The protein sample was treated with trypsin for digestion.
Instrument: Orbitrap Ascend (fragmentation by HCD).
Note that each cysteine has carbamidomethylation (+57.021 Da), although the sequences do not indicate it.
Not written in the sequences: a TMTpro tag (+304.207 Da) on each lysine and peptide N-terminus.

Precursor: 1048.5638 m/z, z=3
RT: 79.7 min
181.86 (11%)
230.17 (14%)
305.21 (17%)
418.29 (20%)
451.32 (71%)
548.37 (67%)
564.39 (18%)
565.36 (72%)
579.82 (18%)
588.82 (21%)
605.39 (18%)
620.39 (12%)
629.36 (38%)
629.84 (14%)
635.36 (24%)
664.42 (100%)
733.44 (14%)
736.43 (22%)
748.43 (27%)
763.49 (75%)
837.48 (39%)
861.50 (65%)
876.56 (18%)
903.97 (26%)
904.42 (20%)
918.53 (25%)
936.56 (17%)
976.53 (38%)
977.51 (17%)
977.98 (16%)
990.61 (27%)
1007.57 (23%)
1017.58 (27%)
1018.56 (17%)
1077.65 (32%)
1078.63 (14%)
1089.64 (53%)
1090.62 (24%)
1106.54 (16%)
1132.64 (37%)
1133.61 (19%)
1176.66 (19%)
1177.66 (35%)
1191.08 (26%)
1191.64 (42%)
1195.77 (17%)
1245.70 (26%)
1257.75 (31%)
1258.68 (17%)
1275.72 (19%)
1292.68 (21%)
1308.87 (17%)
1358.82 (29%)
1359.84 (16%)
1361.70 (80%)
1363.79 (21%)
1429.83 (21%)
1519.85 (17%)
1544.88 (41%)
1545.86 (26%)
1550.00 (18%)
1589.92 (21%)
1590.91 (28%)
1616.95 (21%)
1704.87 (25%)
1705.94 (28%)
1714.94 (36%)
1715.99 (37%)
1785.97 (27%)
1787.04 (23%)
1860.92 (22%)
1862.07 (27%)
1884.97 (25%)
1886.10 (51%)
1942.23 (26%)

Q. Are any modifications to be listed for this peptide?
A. No, none.

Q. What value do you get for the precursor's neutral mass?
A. 3142.670 Da, the result of (m/z minus 1.00728) times 3.

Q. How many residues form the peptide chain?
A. Its length is 23 residues.

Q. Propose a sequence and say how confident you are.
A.
- MAQLLDLSVDESEAFLSNLVVNK (0.99)

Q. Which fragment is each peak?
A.
451.32 y1
565.36 y2
664.42 y3
763.49 y4
876.56 y5
990.61 y6
1077.65 y7
635.36 b3
748.43 b4
861.50 b5
976.53 b6
1089.64 b7
1176.66 b8
1275.72 b9
1519.85 y11-H2O
1133.61 y18-NH3^2
1258.68 b9-NH3
305.21 tag ion

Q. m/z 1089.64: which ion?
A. The peak at m/z 1089.64 comes from b7, that is, the first 7 residues (MAQLLDL), charge 1+.

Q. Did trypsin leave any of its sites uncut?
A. Zero.

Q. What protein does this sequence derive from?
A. 26S proteasome non-ATPase regulatory subunit 12 (PSMD12, O00232, Homo sapiens), residues 378 to 400; the same sequence is also encoded elsewhere (other genes: 1).